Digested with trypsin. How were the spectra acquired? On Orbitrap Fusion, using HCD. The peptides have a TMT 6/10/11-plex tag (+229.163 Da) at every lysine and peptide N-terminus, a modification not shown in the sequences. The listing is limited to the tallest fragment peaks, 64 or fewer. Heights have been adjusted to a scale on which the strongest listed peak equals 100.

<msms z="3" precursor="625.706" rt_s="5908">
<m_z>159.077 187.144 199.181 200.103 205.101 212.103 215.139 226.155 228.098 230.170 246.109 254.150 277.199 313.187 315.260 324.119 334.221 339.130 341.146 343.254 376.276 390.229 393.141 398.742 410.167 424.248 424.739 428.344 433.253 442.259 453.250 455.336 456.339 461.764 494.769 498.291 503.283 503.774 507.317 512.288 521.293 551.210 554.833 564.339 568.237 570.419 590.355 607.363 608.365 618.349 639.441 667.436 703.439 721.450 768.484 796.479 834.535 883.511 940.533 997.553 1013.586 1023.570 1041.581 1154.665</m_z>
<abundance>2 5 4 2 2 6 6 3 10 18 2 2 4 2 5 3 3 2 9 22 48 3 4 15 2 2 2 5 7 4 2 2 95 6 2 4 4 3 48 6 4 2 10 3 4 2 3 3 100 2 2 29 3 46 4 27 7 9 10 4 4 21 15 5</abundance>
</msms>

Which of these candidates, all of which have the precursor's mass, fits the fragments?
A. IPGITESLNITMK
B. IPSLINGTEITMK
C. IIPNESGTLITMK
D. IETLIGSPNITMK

Choice C, IIPNESGTLITMK.

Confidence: 99%
Ions assigned:
int. GT 159.077
int. TL-CO 187.144
int. PN 212.103
int. TL 215.139
int. SGT-H2O 228.098
tag ion 230.170
int. SGT 246.109
a1 315.260
int. PNE 341.146
b1 343.254
y1 376.276
a2 428.344
b2 456.339
y2 507.317
y3-H2O 590.355
y3 608.365
a4 639.441
b4 667.436
y4-H2O 703.439
y4 721.450
a5 768.484
b5 796.479
y5 834.535
b6 883.511
b7 940.533
a8 1013.586
b8-H2O 1023.570
b8 1041.581
b9 1154.665